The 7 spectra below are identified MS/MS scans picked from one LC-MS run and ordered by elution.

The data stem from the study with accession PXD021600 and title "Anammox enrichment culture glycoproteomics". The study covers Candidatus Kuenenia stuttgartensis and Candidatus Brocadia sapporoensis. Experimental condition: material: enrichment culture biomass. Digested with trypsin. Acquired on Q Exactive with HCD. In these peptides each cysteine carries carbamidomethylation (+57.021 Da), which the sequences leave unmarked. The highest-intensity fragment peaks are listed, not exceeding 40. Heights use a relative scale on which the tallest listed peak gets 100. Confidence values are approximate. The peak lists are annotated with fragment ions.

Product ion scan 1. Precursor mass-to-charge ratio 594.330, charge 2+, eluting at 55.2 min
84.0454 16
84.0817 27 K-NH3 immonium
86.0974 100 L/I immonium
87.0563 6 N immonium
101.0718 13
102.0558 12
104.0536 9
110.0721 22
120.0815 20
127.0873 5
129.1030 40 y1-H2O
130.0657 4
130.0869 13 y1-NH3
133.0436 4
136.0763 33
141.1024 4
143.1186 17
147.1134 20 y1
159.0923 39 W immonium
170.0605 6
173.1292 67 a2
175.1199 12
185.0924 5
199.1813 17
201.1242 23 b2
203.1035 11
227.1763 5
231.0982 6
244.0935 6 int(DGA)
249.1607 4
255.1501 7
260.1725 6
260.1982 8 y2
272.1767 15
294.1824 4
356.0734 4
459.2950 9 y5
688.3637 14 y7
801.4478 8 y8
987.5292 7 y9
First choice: TVWINDGAALK [very high, 99%]
Precursor neutral mass: 1186.645 Da
Order not fixed by the main ion series: T1-V2, N5-D6, G7-A9

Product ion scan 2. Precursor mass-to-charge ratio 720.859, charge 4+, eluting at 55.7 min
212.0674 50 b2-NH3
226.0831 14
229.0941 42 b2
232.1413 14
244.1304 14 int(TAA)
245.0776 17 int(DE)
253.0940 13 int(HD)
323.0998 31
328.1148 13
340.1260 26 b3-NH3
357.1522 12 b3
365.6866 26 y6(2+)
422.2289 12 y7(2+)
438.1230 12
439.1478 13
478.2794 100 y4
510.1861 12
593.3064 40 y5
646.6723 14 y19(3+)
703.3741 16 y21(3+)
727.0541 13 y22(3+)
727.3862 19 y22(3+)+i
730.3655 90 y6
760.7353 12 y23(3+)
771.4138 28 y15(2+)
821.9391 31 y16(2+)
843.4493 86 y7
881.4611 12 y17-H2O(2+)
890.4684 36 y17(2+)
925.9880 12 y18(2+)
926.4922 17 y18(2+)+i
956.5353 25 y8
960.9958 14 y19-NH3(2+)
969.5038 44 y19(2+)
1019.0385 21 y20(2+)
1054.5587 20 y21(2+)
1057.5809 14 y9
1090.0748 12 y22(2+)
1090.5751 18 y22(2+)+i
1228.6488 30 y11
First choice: NNQDETAAVSAHTGAGKGNTIIHDFGVR [very high, 99%]
Precursor neutral mass: 2879.407 Da
Order not fixed by the main ion series: D4-E5, G14-K17, G18-N19, F25-R28

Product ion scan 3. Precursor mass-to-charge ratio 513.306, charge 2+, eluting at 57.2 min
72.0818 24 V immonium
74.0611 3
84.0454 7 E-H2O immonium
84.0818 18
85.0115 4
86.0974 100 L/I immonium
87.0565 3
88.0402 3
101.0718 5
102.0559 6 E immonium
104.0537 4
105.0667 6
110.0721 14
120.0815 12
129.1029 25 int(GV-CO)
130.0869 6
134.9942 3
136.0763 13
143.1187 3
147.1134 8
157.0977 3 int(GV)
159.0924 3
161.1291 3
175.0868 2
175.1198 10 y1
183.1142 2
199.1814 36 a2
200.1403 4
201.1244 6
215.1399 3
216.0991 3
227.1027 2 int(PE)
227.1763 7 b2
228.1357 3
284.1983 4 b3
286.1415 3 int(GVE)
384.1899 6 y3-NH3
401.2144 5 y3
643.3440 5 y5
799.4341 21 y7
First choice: LIGVEIPER [high, 95%]
Precursor neutral mass: 1024.597 Da
Order not fixed by the main ion series: E5-I6, P7-E8

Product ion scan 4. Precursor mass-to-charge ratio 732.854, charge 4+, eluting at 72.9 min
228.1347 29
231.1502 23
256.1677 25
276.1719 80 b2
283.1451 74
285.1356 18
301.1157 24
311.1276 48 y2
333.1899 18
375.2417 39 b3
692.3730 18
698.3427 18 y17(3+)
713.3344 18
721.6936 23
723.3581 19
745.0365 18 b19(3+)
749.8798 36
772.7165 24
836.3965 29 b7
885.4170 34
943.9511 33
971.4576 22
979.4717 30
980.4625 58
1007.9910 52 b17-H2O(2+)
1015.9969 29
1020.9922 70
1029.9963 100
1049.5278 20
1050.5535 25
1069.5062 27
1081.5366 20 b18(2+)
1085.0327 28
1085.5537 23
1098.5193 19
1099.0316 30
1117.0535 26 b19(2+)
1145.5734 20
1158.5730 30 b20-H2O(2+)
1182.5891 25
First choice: FKVNMTDDRLTRPVEETEATHFYE [high, 90%]
Precursor neutral mass: 2927.387 Da
Order not fixed by the main ion series: F1-K2, N4-D7, D8-E18, T20-F22, Y23-E24

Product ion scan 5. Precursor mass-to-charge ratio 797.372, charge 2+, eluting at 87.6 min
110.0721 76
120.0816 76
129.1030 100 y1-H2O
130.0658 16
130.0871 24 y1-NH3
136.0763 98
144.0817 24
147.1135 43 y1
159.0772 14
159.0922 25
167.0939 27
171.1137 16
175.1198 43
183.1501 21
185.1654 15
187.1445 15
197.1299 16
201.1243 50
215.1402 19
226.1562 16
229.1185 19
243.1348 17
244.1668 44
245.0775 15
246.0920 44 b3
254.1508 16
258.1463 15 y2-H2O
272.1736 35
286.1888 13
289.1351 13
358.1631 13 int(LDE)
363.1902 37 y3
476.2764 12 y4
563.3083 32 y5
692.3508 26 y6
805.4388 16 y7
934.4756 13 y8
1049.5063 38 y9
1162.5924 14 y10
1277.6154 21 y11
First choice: GGMADLDELESLSEK [very high, 99%]
Precursor neutral mass: 1592.729 Da
Order not fixed by the main ion series: G1-M3, S13-E14

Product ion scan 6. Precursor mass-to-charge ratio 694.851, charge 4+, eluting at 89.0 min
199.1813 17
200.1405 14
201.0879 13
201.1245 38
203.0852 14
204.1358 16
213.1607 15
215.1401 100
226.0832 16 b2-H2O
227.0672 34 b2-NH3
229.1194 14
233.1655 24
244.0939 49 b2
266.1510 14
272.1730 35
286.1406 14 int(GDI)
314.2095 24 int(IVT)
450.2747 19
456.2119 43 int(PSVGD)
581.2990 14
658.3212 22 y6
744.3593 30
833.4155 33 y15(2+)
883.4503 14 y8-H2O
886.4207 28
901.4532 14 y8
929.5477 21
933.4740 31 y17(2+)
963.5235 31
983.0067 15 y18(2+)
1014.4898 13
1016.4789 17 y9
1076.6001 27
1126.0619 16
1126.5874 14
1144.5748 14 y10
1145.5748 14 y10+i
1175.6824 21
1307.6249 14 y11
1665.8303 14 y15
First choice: DQPSVGDIVTVSGTLYKDKDFGSGYK [high, 90%]
Precursor neutral mass: 2775.375 Da
Order not fixed by the main ion series: D1-Q2, P3-I8, T10-V11, S12-L15, K19-D20, F21-K26

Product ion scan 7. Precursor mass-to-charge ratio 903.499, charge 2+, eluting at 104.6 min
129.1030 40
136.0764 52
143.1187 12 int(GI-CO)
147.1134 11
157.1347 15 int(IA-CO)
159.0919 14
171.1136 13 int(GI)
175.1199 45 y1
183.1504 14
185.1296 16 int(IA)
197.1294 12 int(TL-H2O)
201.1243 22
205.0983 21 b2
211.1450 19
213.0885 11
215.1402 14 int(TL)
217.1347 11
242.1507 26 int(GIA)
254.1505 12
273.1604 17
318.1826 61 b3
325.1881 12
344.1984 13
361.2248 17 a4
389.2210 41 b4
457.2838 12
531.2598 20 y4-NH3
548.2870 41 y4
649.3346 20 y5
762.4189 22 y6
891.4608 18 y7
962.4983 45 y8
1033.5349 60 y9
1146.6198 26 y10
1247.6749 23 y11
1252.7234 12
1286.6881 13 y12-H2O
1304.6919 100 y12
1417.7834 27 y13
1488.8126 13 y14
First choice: FGIAIGTLAAELTPFER [very high, 99%]
Precursor neutral mass: 1804.983 Da
Order not fixed by the main ion series: F1-G2, P14-E16